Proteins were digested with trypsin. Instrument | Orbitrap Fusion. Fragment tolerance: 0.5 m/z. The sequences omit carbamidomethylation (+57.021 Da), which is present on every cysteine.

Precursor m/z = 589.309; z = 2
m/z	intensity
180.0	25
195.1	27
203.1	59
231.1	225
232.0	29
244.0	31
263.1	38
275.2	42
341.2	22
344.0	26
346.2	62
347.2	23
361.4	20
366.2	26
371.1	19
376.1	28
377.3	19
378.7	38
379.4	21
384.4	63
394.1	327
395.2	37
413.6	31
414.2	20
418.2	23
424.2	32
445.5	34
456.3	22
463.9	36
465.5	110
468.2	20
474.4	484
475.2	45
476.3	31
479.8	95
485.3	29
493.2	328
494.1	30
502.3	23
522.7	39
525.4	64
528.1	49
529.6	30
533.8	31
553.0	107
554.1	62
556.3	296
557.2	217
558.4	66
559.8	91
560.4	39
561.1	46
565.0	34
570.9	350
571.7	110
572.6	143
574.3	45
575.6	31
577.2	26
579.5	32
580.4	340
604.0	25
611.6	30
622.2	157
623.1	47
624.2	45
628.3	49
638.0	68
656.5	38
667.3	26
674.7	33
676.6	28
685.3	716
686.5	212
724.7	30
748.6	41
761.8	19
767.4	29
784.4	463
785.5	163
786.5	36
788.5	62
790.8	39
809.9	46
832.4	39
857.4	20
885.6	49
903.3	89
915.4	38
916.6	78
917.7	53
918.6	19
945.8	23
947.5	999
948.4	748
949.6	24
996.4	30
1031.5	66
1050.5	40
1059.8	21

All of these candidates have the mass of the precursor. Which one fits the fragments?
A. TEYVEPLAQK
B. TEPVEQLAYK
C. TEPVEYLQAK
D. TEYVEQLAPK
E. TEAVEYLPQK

Candidate A, TEYVEPLAQK. In terms of matched b and y ions, the counts are 14 for A, 8 for B, 9 for C, 11 for D and 7 for E.

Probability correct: 0.99
Peak annotations:
| m/z | ion |
|---|---|
| 275.2 | y2 |
| 346.2 | y3 |
| 556.3 | y5 |
| 685.3 | y6 |
| 784.4 | y7 |
| 947.5 | y8 |
| 474.4 | y8++ |
| 231.1 | b2 |
| 394.1 | b3 |
| 493.2 | b4 |
| 622.2 | b5 |
| 832.4 | b7 |
| 903.3 | b8 |
| 1031.5 | b9 |
| 667.3 | y6-H2O |
| 767.4 | y7-NH3 |
| 465.5 | y8-H2O++ |
| 376.1 | b3-H2O |
| 203.1 | a2 |
| 366.2 | a3 |
| 580.4 | precursor-H2O++ |
| 395.2 | b3 isotope |
| 494.1 | b4 isotope |
| 623.1 | b5 isotope |
| 686.5 | y6 isotope |
| 785.5 | y7 isotope |
| 948.4 | y8 isotope |